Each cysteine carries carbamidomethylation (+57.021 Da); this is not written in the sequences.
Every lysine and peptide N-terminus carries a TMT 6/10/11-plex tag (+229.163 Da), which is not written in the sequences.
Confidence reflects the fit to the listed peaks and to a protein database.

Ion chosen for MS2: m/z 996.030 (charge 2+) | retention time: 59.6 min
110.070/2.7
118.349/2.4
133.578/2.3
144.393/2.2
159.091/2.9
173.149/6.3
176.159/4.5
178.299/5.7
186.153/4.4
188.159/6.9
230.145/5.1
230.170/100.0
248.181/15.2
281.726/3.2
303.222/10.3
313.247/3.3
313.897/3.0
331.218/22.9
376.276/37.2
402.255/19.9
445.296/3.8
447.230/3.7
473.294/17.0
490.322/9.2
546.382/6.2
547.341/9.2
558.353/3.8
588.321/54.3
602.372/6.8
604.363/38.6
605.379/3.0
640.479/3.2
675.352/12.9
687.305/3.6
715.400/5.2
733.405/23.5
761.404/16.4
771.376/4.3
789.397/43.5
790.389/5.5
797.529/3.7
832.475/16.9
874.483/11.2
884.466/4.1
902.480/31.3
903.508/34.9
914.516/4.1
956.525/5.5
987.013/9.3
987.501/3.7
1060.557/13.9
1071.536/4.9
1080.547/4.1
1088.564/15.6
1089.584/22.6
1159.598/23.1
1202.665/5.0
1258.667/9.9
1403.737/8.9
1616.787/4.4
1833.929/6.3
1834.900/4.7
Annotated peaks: intact tag 230.170, b4 588.321, b6 789.397, y4 604.363, y1 376.276, y7 903.508, b7 902.480, y5 733.405, b9 1159.598, b1 331.218, y8 1089.584, b2 402.255, b3 473.294, y6 832.475, a6 761.404, b8 1088.564, a8 1060.557, b5 675.352, a7 874.483, a1 303.222, b10 1258.667, y3 547.341, y2 490.322, y5-18 715.400, y9 1202.665, b8-17 1071.536, b7-18 884.466, a3 445.296, immonium W 159.091
Top hit: TAADSNLWAVEGGNK
Confidence: 0.99
Mods: only the fixed ones; Chemical formula: C81[13C]8H141N21[15N]2O28; Monoisotopic mass: 1990.0525 Da; Cleavages seen: 14 of 14; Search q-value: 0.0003; Protein's organism: Mus musculus; Observed mass: 1990.045 Da

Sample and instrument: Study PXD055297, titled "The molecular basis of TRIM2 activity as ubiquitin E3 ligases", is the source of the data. The study covers Homo sapiens and Mus musculus. Conditions of this sample: method: TMT isobaric labelling, high pH reversed-phase fractionation, nanoLC-MS/MS DDA; fraction: fraction 11. Enzyme: trypsin. Fragmentation type: HCD.